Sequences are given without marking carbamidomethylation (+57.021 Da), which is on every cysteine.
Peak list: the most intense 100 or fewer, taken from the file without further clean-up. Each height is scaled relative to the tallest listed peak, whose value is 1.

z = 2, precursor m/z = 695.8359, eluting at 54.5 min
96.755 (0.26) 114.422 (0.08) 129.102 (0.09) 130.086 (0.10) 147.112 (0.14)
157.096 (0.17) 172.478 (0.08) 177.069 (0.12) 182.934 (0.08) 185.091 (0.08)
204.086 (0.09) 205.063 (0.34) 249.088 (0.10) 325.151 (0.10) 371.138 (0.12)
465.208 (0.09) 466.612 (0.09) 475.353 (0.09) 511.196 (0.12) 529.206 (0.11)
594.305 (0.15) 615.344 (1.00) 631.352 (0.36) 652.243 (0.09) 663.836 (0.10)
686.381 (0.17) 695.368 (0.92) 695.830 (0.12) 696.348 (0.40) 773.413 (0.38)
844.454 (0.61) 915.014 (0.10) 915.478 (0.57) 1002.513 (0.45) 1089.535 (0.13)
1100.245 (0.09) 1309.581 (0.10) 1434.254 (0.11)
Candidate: M(+15.99)GPSSAASAPTGNVK (99%)
Modifications: oxidation on M1; Monoisotopic mass: 1389.6558 Da; Bonds covered: 8 of 14; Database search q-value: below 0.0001; Observed mass: 1389.657 Da; Order not fixed by the main ion series: M1-G2, P3-S4, P10-V14
Matched peaks: 129.102 y(1)-H2O; 130.086 y(1)-NH3; 147.112 y(1); 157.096 int. PS-CO; 177.069 a(2); 185.091 int. PS; 205.063 b(2); 325.151 b(4)-CH4SO; 371.138 b(4)-H2O; 529.206 b(6)-H2O; 615.344 y(6); 663.836 precursor-CH4SO(2+); 686.381 y(7); 695.830 precursor(2+); 773.413 y(8); 844.454 y(9); 915.478 y(10); 1002.513 y(11)

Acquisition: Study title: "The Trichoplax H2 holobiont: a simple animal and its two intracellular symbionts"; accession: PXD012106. Origin (species): Trichoplax sp. H2. enzyme=trypsin. The measurements used Q Exactive as the mass spectrometer and HCD for fragmentation.